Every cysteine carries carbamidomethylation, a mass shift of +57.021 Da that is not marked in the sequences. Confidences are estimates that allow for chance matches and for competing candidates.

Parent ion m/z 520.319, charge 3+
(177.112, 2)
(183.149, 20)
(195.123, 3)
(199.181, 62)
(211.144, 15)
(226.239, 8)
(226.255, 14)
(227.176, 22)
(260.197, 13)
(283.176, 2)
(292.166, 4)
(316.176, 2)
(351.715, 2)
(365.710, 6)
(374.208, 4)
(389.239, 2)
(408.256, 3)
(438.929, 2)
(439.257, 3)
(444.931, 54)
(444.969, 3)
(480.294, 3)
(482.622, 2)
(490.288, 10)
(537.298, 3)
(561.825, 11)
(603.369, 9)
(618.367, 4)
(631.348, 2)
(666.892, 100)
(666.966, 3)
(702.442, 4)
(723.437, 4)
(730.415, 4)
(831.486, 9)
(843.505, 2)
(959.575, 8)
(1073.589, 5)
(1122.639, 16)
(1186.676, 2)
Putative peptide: ILPIYKEVITELK
Confidence: 99%
Next best: none found
Modifications: none
Matched intensity: 86%
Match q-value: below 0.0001
Peak identities: 183.149 (internal-LP-CO); 195.123 (y3++); 199.181 (a2+); 211.144 (internal-LP); 227.176 (b2+); 260.197 (y2+); 292.166 (internal-YK); 374.208 (internal-PIY); 389.239 (y3+); 444.931 (y11+++); 480.294 (y8++); 482.622 (y12+++); 490.288 (y4+); 561.825 (y9++); 603.369 (y5+); 618.367 (y10++); 631.348 (internal-PIYKE); 666.892 (y11++); 702.442 (y6+); 723.437 (y12++); 730.415 (internal-PIYKEV); 831.486 (y7+); 959.575 (y8+); 1122.639 (y9+)

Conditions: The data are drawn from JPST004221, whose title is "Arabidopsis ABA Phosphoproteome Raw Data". Organism: Arabidopsis thaliana. Experimental condition: strain: Col-0; genotype: wild type; material: shoot; treatment: abscisic acid (ABA); dose: 50 µM; time: 90 min; extract: phosphopeptide enrichment (HAMMOC). Digest: trypsin. Peptides were fragmented with HCD and the spectra were recorded on Q Exactive.